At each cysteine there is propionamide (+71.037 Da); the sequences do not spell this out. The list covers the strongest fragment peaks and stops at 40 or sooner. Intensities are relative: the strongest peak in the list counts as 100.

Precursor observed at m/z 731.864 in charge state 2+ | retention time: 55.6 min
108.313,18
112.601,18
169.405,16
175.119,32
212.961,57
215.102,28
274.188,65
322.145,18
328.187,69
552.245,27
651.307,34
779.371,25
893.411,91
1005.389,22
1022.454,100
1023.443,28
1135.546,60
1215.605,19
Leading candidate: VDILENQVM[+31.9898]DVR, probability 0.65 / VDLLENQVM[+31.9898]DVR, probability 0.25
Leucine and isoleucine cannot be told apart here.
Observed mass: 1461.713 Da
Ions assigned (first sequence): 175.119: y(1) | 215.102: b(2) | 274.188: y(2) | 328.187: b(3) | 552.245: y(4) | 651.307: y(5) | 779.371: y(6) | 893.411: y(7) | 1022.454: y(8) | 1135.546: y(9)

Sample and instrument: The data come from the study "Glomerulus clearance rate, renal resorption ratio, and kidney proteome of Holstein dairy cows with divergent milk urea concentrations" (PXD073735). The sample is from Bos taurus. Digested with trypsin. Acquired on Q Exactive HF.